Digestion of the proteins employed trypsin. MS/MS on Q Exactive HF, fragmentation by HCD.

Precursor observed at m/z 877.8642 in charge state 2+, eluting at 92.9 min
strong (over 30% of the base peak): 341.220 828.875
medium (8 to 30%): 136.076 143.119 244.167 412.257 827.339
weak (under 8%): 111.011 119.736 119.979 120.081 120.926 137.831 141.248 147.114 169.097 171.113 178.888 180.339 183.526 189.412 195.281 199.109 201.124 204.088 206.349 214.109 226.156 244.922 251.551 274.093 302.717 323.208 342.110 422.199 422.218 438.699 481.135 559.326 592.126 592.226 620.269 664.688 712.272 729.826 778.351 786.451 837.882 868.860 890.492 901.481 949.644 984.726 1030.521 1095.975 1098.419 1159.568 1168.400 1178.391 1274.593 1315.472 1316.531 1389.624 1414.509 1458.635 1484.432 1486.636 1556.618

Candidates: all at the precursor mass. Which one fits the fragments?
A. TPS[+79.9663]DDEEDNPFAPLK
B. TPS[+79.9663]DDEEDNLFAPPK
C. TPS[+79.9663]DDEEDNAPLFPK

TPS[+79.9663]DDEEDNLFAPPK, option B. How many b and y ions match? 11 for A, 16 for B and 12 for C.

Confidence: 0.99
Assigned peaks: 120.081 immonium F | 147.114 y1 | 169.097 internal-AP | 171.113 a2 | 199.109 b2 | 226.156 y2-18 | 244.167 y2 | 323.208 y3-18 | 341.220 y3 | 412.257 y4 | 481.135 b4 | 559.326 y5 | 729.826 y13-98^2 | 778.351 y14-98^2 | 786.451 y7 | 827.339 y14^2 | 828.875 parent-98^2 | 868.860 parent-18^2 | 901.481 y8 | 1030.521 y9 | 1098.419 b10-98 | 1159.568 y10 | 1178.391 b10-18 | 1274.593 y11 | 1316.531 b12-98 | 1389.624 y12 | 1414.509 b12 | 1458.635 y13-98 | 1556.618 y13